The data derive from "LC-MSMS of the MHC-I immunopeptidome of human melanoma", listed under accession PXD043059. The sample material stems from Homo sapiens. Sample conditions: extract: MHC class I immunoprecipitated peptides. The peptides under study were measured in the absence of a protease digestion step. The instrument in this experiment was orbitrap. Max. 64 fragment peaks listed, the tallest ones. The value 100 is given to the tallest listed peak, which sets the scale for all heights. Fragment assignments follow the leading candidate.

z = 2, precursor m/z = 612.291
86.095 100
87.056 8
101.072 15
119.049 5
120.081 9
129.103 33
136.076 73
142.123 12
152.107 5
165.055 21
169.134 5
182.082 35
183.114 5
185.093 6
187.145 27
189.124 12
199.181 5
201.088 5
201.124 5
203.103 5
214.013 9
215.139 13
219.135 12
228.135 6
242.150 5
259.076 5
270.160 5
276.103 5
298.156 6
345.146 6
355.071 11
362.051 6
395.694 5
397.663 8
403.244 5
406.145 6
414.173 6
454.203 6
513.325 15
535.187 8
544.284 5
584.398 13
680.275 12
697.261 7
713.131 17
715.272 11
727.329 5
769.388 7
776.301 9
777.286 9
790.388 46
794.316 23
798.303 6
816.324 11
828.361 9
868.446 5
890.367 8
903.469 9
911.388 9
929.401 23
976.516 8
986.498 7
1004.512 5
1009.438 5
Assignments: y2 +VA 189.124, b2 +QM(+15.99) 276.103, b5 +FEQ 680.275, b6 +N 794.316, b2-NH3 259.076, b3-NH3 406.145, b4-NH3 535.187, b6-H2O 776.301, b6-NH3 777.286, b7-NH3 890.367, a1 101.072, immonium L/I 86.095, immonium N 87.056, immonium F 120.081
First choice: QM(+15.99)FEQNLQVA, 0.90
PTMs: oxidation on M2
Elemental formula: C52H82N14O18S
Backbone bonds with an ion: 4 of 9
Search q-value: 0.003
Taxon: Homo sapiens
Order taken from the database: Q1-M2, F3-Q5, L7-Q8, V9-A10